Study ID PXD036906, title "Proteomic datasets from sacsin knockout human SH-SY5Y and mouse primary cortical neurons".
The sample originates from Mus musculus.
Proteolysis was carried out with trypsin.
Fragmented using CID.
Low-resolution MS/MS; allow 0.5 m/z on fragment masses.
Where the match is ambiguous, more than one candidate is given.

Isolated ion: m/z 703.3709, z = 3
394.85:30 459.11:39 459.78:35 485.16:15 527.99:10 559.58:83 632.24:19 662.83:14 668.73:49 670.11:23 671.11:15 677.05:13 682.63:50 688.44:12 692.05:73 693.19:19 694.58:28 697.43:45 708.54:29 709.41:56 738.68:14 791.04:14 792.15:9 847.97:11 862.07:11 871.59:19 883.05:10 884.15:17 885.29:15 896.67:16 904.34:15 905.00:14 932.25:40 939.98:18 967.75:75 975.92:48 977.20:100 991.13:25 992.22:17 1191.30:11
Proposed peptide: [TMT6plex]-ALYDVAEAEERFPAAAR
Confidence: 99%
Could also be: none in contention
Modified residues: a TMT 6/10/11-plex tag on the N-terminus; Calculated monoisotopic mass: 2107.0901 Da; Mass error: +0.4 ppm; Matched intensity: 46%; Precursor neutral mass: 2107.091 Da; Residues the ladder does not order: Y3-D4, V5-E7, A8-E9, P13-A14
Assignments: 559.58 = y10^2, 967.75 = b16^2, 692.05 = b4, 697.43 = prec-H2O^3, 932.25 = b15^2, 459.11 = y8^2, 394.85 = y7^2, 708.54 = y13^2, 693.19 = b4 isotope, 632.24 = y6, 896.67 = b14^2, 485.16 = y5, 904.34 = y16^2, 738.68 = b11^2, 847.97 = y15^2, 1191.30 = b9